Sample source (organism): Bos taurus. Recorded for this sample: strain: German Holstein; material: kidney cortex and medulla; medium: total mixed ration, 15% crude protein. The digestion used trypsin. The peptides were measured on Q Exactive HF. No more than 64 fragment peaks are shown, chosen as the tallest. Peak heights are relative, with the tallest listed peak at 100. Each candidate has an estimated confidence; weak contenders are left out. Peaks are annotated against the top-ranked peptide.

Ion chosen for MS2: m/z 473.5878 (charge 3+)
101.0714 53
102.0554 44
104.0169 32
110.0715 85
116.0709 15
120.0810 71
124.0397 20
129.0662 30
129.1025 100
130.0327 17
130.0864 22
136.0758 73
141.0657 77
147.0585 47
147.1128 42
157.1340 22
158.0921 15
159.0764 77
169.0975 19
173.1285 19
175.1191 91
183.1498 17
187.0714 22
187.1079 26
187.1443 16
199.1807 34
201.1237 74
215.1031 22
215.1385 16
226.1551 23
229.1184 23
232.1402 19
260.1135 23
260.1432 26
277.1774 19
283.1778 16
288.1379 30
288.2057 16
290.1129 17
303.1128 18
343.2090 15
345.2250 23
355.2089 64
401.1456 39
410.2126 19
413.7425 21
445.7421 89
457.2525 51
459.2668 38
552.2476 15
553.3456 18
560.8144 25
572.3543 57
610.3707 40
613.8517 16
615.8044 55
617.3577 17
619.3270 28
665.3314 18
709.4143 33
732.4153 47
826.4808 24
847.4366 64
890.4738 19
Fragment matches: y1 +R at 175.1191, y4 +ETM[Oxidation] at 552.2476, y5 +I at 665.3314, y7 +PK at 890.4738, y7(2+) at 445.7421, b2 +GA at 129.0662, b3 +C[Propionamide] at 303.1128, y1-NH3 at 158.0921, y7-CH4SO at 826.4808, y7-CH4SO(2+) at 413.7425, a2 at 101.0714, imm. E at 102.0554
Best candidate: GAC[Propionamide]LLPKIETM[Oxidation]R [0.99]
Modified residues: propionamide on C3 and oxidation on M11
Calculated monoisotopic mass: 1417.7421 Da
Share of listed intensity explained: 19%
Bonds covered: 6 of 11
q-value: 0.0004
Taxon: Bos taurus
Order not fixed by the main ion series: G1-A2, P6-K7, E9-M11